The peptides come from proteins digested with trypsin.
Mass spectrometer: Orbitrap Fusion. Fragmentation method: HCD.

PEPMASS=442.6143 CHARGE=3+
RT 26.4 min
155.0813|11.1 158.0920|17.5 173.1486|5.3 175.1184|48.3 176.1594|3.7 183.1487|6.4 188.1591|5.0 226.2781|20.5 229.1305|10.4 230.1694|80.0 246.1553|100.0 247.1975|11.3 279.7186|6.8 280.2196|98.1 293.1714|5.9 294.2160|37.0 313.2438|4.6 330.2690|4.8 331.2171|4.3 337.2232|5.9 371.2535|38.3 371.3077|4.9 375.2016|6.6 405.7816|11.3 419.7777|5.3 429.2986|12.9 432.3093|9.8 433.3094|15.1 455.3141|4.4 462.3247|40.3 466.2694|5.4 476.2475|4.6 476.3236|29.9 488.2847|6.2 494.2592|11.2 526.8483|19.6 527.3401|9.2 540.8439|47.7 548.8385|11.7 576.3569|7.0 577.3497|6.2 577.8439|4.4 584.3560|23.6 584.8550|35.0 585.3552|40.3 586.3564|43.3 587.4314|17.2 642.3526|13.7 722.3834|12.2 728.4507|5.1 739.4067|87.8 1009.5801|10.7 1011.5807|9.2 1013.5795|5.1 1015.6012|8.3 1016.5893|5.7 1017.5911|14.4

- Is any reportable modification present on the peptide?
  Yes, report a TMT 6/10/11-plex tag on the N-terminus and a TMT 6/10/11-plex tag on K1.

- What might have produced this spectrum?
  (+229.16)-K(+229.16)PGPLEAR, probability 99%

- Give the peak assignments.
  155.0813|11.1[int. PG] 158.0920|17.5[y1-17] 173.1486|5.3[?] 175.1184|48.3[y1] 176.1594|3.7[?] 183.1487|6.4[?] 188.1591|5.0[?] 226.2781|20.5[?] 229.1305|10.4[y2-17] 230.1694|80.0[whole tag] 246.1553|100.0[y2] 247.1975|11.3[?] 279.7186|6.8[?] 280.2196|98.1[?] 293.1714|5.9[y5^2] 294.2160|37.0[b1^2] 313.2438|4.6[?] 330.2690|4.8[?] 331.2171|4.3[?] 337.2232|5.9[?] 371.2535|38.3[b3^2] 371.3077|4.9[?] 375.2016|6.6[y3] 405.7816|11.3[?] 419.7777|5.3[b4^2] 429.2986|12.9[?] 432.3093|9.8[?] 433.3094|15.1[?] 455.3141|4.4[?] 462.3247|40.3[?] 466.2694|5.4[?] 476.2475|4.6[?] 476.3236|29.9[b5^2] 488.2847|6.2[y4] 494.2592|11.2[int. PGPLE] 526.8483|19.6[?] 527.3401|9.2[?] 540.8439|47.7[b6^2] 548.8385|11.7[?] 576.3569|7.0[b7^2] 577.3497|6.2[?] 577.8439|4.4[?] 584.3560|23.6[?] 584.8550|35.0[?] 585.3552|40.3[?] 586.3564|43.3[?] 587.4314|17.2[b1] 642.3526|13.7[y6] 722.3834|12.2[y7-17] 728.4507|5.1[?] 739.4067|87.8[y7] 1009.5801|10.7[?] 1011.5807|9.2[?] 1013.5795|5.1[?] 1015.6012|8.3[?] 1016.5893|5.7[?] 1017.5911|14.4[?]

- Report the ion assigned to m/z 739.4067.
  m/z 739.4067 corresponds to y7, i.e. the last 7 residues (PGPLEAR), charge 1+.

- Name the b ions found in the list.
  b1, b3, b4, b5, b6 and b7.

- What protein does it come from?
  Phostensin (PPP1R18, Q6NYC8), residues 113 to 120.